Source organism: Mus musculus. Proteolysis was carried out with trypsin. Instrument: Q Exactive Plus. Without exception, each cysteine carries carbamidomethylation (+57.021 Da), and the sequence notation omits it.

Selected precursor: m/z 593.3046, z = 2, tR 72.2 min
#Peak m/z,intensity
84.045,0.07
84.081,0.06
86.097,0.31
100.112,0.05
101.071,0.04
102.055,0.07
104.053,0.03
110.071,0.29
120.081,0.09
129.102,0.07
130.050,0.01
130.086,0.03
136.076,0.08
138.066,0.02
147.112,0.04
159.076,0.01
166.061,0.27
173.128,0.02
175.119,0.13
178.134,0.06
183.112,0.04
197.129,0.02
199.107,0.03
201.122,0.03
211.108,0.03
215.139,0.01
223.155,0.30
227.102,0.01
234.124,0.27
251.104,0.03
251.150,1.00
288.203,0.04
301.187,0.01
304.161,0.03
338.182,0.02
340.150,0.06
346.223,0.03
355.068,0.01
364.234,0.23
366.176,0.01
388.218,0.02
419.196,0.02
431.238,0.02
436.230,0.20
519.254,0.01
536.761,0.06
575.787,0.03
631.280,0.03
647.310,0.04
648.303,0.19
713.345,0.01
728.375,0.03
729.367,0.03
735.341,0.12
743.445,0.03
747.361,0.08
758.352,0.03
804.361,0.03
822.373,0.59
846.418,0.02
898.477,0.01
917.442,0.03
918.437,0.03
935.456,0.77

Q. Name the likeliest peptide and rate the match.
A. LHLSSPDNFR (prob. 99%)

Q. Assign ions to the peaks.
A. b2 at 251.150, y8 at 935.456, y7 at 822.373, Imm-L/I at 86.097, a2 at 223.155, Imm-H at 110.071, b3 at 364.234, y3 at 436.230, y5 at 648.303, y1 at 175.119, y6 at 735.341, Imm-F at 120.081, y9^2+ at 536.761, int. LS-18 at 183.112, y5-17 at 631.280, y8-17 at 918.437, b3-18 at 346.223, y8-18 at 917.442, int. LS at 201.122, y7-18 at 804.361, int. LS-28 at 173.128, int. HLS at 338.182

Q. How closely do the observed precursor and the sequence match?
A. Theory gives m/z 593.3042; the error is then +0.7 ppm.

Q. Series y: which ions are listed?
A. y1, y3, y5, y6, y7, y8 and y9.